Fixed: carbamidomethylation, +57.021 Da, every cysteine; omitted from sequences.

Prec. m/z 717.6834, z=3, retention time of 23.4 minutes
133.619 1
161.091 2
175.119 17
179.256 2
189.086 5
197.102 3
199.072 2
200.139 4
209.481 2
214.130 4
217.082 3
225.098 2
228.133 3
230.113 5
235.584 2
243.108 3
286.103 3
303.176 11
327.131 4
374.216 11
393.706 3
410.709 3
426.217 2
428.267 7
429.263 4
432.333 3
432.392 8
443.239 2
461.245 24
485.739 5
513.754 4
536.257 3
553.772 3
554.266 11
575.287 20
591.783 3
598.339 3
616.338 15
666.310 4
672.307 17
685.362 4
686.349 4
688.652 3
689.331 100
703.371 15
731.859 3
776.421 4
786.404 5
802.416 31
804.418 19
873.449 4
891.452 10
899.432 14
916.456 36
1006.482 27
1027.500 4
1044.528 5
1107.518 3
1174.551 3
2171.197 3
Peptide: GRLTSTSTSDTQNINNSAQR - firm
Mods: none | Calculated mass: 2150.0312 Da | Precursor error: -1.3 ppm | Explained intensity: 87% | Precursor neutral mass: 2150.028 Da | Order not fixed by the main ion series: G1-R2, L3-T6
Peak labels: internal TS-CO at 161.091 | y1 at 175.119 | internal TS at 189.086 | b2-NH3 at 197.102 | internal DT-H2O at 199.072 | internal NI-CO at 200.139 | b2 at 214.130 | internal DT at 217.082 | internal NI at 228.133 | internal TQ at 230.113 | internal QN at 243.108 | y2 at 303.176 | y3 at 374.216 | b8-H2O^2 at 393.706 | y4-H2O at 443.239 | y4 at 461.245 | y9-H2O^2 at 513.754 | b11^2 at 554.266 | y5 at 575.287 | b6 at 616.338 | b13-H2O^2 at 666.310 | y6-NH3 at 672.307 | b7-H2O at 685.362 | b7-NH3 at 686.349 | y6 at 689.331 | b7 at 703.371 | b14^2 at 731.859 | a8 at 776.421 | b8-H2O at 786.404 | y7 at 802.416 | b8 at 804.418 | b9-H2O at 873.449 | b9 at 891.452 | y8-NH3 at 899.432 | y8 at 916.456 | b10 at 1006.482 | y9-NH3 at 1027.500 | y9 at 1044.528 | b11 at 1107.518

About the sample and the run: Source species: Homo sapiens. Proteins were digested with trypsin. For these spectra the fragmentation method was HCD.